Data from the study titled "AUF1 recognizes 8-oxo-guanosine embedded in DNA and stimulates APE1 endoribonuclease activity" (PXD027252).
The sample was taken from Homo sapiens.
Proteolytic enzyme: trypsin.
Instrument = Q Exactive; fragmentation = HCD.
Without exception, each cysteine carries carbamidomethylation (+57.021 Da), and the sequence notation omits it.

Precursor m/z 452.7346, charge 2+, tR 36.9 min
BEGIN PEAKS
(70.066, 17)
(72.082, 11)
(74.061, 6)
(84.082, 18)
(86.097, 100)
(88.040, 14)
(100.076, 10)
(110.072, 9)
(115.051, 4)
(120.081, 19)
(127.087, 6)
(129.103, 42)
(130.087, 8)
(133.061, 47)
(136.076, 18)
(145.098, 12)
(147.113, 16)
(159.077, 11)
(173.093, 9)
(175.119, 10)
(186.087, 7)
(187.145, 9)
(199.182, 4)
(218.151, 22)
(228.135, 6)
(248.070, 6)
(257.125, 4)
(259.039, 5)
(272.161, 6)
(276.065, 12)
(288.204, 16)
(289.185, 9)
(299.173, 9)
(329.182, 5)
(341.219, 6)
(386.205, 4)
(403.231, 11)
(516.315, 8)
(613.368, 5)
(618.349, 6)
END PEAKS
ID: DCLINAAK (prob. 0.99)
PTMs: only the fixed ones
Explained intensity: 54%
Bond coverage: 6 of 7
Protein match: T-complex protein 1 subunit alpha (TCP1, P17987)
Observed mass: 903.455 Da
Residues the ladder does not order: D1-C2
Peak identities: y1 = 147.113, y2 = 218.151, y3 = 289.185, y4 = 403.231, y5 = 516.315, b2 = 276.065, y1-H2O = 129.103, y1-NH3 = 130.087, y3-NH3 = 272.161, y4-NH3 = 386.205, a1 = 88.040, a2 = 248.070, NAA internal = 257.125, INA internal = 299.173, LIN internal = 341.219, immonium K-NH3 = 84.082, immonium L/I = 86.097